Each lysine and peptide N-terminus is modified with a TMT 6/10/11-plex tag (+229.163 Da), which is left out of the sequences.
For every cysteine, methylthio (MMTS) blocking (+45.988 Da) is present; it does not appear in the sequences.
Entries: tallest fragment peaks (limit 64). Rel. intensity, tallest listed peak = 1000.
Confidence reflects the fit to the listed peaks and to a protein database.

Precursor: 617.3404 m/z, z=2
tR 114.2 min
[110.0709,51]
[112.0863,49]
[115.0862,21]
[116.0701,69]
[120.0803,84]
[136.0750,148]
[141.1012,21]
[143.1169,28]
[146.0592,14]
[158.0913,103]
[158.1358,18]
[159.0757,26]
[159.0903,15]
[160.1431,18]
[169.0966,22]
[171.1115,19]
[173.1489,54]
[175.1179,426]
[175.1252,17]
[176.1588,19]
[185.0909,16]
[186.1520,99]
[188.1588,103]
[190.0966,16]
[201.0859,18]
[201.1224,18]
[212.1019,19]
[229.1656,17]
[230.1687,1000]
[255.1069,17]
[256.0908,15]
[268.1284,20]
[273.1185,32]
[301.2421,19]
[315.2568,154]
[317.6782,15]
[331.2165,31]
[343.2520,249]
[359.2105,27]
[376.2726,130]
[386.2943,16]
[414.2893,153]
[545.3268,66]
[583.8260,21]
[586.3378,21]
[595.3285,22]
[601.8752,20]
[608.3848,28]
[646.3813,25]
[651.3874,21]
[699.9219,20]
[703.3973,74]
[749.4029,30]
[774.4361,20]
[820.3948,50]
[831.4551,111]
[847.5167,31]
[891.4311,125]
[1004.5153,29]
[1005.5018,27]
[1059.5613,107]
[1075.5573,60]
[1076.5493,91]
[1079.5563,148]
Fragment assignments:
- 112.0863: imm R-NH3
- 158.0913: y(1)-NH3
- 175.1179: y(1)
- 230.1687: whole tag
- 273.1185: y(2)-NH3
- 315.2568: a(1)
- 343.2520: b(1)
- 386.2943: a(2)
- 414.2893: b(2)
- 545.3268: b(3)
- 646.3813: b(4)
- 703.3973: b(5)
- 774.4361: b(6)
- 820.3948: y(8)
- 831.4551: b(7)
- 891.4311: y(9)
- 1059.5613: b(9)
Peptide candidates:
  LAMTGAGIDR	0.99
Molecular formula: C49[13C]4H93N14[15N]O16S
Explained intensity: 61%
Cleavages seen: 8 of 9
Observed mass: 1232.666 Da
Order not shown by the fragments: I8-D9

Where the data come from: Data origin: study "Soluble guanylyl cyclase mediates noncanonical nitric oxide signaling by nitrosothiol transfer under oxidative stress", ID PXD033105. Organisms in this study: Mus musculus and Rattus norvegicus. The digestion used trypsin. Measured on Q Exactive HF.